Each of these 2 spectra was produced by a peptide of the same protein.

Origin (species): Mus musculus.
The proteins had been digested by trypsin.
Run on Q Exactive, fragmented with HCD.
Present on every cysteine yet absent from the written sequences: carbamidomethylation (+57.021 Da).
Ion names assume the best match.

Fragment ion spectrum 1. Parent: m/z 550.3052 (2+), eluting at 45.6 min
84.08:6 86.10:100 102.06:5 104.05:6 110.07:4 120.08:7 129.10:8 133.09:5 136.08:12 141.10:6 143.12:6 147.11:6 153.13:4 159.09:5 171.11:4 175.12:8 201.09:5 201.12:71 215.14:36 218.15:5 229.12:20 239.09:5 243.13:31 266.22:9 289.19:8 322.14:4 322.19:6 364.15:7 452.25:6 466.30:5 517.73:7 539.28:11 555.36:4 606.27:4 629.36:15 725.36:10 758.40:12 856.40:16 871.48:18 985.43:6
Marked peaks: 153.13 [y1 +K[+6.0201]] | 266.22 [y2 +L] | 466.30 [y4 +AE] | 629.36 [y5 +Y] | 758.40 [y6 +E] | 871.48 [y7 +I] | 229.12 [b2 +DI] | 201.12 [a2] | 201.09 [int. AE] | 215.14 [int. IE-CO] | 243.13 [int. IE] | 364.15 [int. EYA] | 86.10 [Imm-L/I] | 102.06 [Imm-E] | 136.08 [Imm-Y]
Likeliest peptide: DIIEYAELK[+6.0201] - very strong, 99%

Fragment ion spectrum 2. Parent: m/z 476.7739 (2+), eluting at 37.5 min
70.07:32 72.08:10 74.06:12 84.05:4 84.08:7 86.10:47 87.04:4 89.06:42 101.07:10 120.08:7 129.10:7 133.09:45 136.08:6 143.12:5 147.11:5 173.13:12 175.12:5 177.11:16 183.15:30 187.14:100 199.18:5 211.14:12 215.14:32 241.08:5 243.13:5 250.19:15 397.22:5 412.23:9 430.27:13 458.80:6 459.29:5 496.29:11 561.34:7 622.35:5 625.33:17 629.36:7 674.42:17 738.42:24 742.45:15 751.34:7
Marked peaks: 250.19 [y2 +PK[+6.0201]] | 397.22 [y3 +M[+15.9949]] | 496.29 [y4 +V] | 625.33 [y5 +E] | 738.42 [y6 +I] | 215.14 [b2 +TL] | 561.34 [y5-CH4SO] | 674.42 [y6-CH4SO] | 74.06 [a1] | 187.14 [a2] | 243.13 [int. IE] | 70.07 [Imm-P] | 72.08 [Imm-V] | 84.05 [Imm-E-H2O] | 86.10 [Imm-L/I]
Likeliest peptide: TLIEVM[+15.9949]PK[+6.0201] - very strong, 99%

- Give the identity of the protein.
  Cytoplasmic FMR1-interacting protein 2 (Cyfip2, Q5SQX6).

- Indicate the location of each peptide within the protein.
  TLIEVMPK (950-957), DIIEYAELK (981-989).

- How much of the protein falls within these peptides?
  They account for 17 of the protein's 1253 residues (1%).